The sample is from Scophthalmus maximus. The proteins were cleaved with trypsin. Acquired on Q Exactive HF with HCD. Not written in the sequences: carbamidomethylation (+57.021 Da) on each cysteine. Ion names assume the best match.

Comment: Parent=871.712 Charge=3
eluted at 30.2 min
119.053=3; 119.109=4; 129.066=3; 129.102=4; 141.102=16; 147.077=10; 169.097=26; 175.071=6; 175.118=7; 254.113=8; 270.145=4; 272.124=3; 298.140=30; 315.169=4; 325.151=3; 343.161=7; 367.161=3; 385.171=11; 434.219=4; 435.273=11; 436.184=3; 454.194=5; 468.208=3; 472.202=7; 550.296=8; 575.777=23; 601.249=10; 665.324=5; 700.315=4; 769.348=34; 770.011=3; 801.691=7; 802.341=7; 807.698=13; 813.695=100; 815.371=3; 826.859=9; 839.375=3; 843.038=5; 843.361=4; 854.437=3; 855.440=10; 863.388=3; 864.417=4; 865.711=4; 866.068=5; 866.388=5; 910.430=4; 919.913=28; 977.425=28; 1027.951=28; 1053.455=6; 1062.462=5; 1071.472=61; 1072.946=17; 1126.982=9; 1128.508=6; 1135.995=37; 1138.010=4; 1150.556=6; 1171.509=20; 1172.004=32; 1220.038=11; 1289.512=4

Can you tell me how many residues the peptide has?
It contains 25 residues.

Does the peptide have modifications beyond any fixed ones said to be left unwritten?
No modification to report.

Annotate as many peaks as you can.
{"175.118": "y1", "435.273": "y3", "550.296": "y4", "665.324": "y5", "1150.556": "y9", "575.777": "y9++", "769.348": "y14++", "826.859": "y15++", "919.913": "y17++", "977.425": "y18++", "1027.951": "y19++", "1071.472": "y20++", "1135.995": "y21++", "1171.509": "y22++", "1220.038": "y23++", "813.695": "y23+++", "175.071": "b2", "272.124": "b3", "343.161": "b4", "472.202": "b5", "1062.462": "y20-H2O++", "1126.982": "y21-H2O++", "254.113": "b3-H2O", "325.151": "b4-H2O", "454.194": "b5-H2O", "147.077": "a2", "865.711": "p-H2O+++", "129.066": "int(GA)", "141.102": "int(PA-CO)", "169.097": "int(PA)", "298.140": "int(PAE)", "385.171": "int(SPAE)", "601.249": "int(PAESTD)", "1172.004": "y22++ iso1"}

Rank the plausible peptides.
SSPAESTDVSDGGASDVRDDDDLFR
Confidence: secure
Competing matches: none